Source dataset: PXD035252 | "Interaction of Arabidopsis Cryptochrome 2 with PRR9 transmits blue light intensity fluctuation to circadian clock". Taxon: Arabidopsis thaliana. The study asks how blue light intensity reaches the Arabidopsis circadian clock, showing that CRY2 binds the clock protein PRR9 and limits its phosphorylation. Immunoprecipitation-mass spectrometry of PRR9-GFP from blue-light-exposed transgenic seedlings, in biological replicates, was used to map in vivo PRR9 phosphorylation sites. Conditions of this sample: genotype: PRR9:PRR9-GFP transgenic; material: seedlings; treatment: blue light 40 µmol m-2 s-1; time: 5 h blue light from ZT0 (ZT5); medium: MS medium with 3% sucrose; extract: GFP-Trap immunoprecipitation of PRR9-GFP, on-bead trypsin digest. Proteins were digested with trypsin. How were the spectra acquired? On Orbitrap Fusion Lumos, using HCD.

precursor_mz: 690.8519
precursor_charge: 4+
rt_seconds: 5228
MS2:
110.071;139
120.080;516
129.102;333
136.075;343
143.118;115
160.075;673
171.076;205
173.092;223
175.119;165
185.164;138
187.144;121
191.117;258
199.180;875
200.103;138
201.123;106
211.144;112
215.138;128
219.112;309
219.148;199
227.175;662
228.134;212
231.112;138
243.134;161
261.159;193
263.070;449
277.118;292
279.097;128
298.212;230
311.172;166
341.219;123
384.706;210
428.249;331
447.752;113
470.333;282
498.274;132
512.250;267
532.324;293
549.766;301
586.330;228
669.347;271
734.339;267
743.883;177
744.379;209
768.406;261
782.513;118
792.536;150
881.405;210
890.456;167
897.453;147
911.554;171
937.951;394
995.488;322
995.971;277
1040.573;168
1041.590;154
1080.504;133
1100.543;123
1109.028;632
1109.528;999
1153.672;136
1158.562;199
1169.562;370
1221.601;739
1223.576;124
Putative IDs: {"IIAFVGGLDLC(cam)DGRYDTPQHPLFR": "high"}
PTMs: carbamidomethylation on C11
Calculated mass: 2759.3854 Da
Precursor error: -2.5 ppm
Explained intensity: 39%
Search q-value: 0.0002
Observed mass: 2759.378 Da
Stretches of unproven order: G6-D9, C11-D12, G13-R14, Y15-D16, P18-H20, P21-F23
Fragment ions:
| m/z | ion |
|---|---|
| 110.07 | immonium H |
| 120.08 | immonium F |
| 136.08 | immonium Y |
| 175.12 | y1+ |
| 199.18 | a2+ |
| 227.18 | b2+ |
| 228.13 | int(GGL) |
| 298.21 | b3+ |
| 447.75 | y7++ |
| 498.27 | y8++ |
| 532.32 | y4+ |
| 743.88 | y12++ |
| 744.38 | b14++ |
| 881.41 | y14++ |
| 937.95 | y15++ |
| 1109.03 | y19++ |
| 1109.53 | y19++ iso1 |
| 1158.56 | y20++ |
| 1223.58 | y21-NH3++ |